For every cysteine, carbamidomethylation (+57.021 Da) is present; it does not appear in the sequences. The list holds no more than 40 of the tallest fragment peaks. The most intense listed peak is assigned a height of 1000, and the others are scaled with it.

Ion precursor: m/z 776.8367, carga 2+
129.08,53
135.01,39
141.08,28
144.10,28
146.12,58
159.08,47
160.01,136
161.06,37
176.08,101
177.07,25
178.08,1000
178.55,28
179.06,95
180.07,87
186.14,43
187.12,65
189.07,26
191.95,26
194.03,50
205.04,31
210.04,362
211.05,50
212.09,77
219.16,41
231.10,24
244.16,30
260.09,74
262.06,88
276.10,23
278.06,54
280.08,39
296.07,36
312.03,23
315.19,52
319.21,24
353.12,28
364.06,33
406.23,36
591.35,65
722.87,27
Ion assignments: [(187.12, "b2"), (244.16, "y2-H2O"), (262.06, "y2"), (315.19, "b3"), (319.21, "y3"), (406.23, "y4"), (591.35, "y6")]
Rank 1: ADQFANEWGQSGKD
Conf.: good, 90%
Modifications: none
Elemental formula: C66H93N19O25
Error: -0.1 ppm
Explained intensity: 11%
Bonds covered: 6 of 13
Observed mass: 1551.659 Da
Stretches of unproven order: A1-D2, F4-W8, G9-Q10, K13-D14

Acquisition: The sample was digested using trypsin. Fragmented using HCD. Fragments were measured at unit resolution, so match them within 0.5 m/z.